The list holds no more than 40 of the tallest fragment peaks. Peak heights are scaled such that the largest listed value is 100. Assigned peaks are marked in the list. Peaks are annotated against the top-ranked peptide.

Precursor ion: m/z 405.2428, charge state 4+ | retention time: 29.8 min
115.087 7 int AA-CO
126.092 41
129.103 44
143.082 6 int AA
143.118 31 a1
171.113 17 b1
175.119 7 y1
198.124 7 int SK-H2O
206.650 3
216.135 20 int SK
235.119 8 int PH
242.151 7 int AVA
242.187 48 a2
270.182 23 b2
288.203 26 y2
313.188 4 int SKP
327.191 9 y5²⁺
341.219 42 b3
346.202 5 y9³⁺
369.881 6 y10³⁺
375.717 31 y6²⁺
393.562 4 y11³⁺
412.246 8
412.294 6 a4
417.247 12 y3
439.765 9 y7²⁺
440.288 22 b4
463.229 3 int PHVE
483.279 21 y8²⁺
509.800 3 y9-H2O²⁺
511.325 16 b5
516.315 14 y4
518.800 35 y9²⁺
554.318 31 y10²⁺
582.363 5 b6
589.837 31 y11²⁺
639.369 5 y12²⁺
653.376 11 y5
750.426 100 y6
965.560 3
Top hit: [+42.0106]-KVAVAAASKPHVEIR - 0.99
Mass error: +3.6 ppm | Matched intensity: 86% | Bonds covered: 14 of 14 | From protein: Cellular retinoic acid-binding protein 1 (CRABP1, P29762) | Residues: 31-45 | Species: Homo sapiens | Precursor neutral mass: 1616.942 Da | Residues the ladder does not order: none

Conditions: Species of origin: Homo sapiens. Peptides were generated by digestion with trypsin. Fragmentation was done with HCD.